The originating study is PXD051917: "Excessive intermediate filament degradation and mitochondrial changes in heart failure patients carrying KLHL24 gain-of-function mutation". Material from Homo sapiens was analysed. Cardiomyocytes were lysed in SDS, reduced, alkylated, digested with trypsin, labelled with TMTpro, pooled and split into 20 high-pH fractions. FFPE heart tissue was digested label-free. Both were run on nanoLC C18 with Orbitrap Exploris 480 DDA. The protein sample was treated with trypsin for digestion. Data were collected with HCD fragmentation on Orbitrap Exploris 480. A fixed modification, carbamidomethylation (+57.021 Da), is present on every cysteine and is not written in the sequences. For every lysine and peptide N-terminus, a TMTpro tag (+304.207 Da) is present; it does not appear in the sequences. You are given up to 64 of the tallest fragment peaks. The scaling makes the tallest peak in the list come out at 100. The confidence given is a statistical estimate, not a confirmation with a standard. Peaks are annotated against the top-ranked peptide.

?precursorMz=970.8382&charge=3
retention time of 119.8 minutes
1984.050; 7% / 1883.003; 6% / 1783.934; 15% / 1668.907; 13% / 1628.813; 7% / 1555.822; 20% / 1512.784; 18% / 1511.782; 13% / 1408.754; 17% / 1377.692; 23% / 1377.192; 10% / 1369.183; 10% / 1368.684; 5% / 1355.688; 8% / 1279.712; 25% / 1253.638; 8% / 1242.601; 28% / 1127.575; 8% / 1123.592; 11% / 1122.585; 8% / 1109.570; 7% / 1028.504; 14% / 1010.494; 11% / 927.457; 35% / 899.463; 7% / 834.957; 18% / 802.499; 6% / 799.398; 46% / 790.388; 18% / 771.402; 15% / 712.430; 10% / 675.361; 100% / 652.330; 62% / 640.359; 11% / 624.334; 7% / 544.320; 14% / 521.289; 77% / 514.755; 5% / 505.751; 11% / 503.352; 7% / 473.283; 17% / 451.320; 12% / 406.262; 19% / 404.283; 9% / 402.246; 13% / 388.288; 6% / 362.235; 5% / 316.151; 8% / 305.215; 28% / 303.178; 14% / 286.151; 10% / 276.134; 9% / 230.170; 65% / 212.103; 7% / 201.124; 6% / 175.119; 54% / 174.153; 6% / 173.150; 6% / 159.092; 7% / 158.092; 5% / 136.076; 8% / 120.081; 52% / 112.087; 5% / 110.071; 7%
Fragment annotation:
y1 +R: 175.119
y2 +Q: 303.178
y3 +V: 402.246
y4 +A: 473.283
y5 +A: 544.320
y6 +M: 675.361
y7 +D: 790.388
y9 +GK: 1279.712
y9++: 640.359
y10 +E: 1408.754
y11 +F: 1555.822
y12 +L: 1668.907
y12++: 834.957
y13 +D: 1783.934
y14 +V: 1883.003
y15 +T: 1984.050
b1 +T: 406.262
b2 +D: 521.289
b3 +M: 652.330
b4 +F: 799.398
b5 +Q: 927.457
b6 +T: 1028.504
b7 +V: 1127.575
b8 +D: 1242.601
b9 +L: 1355.688
y1-NH3: 158.092
y2-NH3: 286.151
b6-H2O: 1010.494
b7-H2O: 1109.570
a3: 624.334
a4: 771.402
a5: 899.463
TV internal: 201.124
FQ internal: 276.134
TVD internal: 316.151
imm(R-NH3): 112.087
imm(F): 120.081
cleaved tag: 305.215
Top candidate: TDMFQTVDLFEGKDMAAVQR - 0.99
Molecular formula: C115[13C]14H206N28[15N]4O39S2 | Explained intensity: 74% | Protein: Transgelin (TAGLN, Q01995) | Location: 109-128 | Organism: Homo sapiens | Order not fixed by the main ion series: G12-K13